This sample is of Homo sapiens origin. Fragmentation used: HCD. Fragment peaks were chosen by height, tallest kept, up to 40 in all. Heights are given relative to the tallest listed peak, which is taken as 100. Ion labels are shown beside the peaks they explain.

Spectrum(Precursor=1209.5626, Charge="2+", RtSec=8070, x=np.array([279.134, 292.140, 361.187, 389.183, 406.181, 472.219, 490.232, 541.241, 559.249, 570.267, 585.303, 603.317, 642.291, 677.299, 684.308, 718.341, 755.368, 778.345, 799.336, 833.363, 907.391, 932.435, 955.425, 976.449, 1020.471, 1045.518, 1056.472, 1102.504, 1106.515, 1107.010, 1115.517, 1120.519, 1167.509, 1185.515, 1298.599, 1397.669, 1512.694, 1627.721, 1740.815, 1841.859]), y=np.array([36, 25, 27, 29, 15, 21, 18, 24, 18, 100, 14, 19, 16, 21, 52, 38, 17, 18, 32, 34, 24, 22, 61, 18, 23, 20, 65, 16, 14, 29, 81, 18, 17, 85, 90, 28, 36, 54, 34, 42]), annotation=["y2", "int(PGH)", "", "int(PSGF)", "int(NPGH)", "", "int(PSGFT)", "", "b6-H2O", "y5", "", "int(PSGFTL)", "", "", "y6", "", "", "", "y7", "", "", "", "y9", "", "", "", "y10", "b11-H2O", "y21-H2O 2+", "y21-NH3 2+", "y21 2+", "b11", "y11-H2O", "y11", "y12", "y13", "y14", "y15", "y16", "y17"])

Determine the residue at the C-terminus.
Tyrosine, written Y.

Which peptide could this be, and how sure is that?
STPSGFTLDDVIQ(+0.98)TGVDNPGHPY (very strong)

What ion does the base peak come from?
m/z 570.267 corresponds to y5, i.e. the last 5 residues (PGHPY), charge 1+.

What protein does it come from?
Creatine kinase B-type (CKB, P12277), residues 46 to 68.

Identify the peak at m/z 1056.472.
m/z 1056.472 is due to y10, that is, the last 10 residues (TGVDNPGHPY), charge 1+.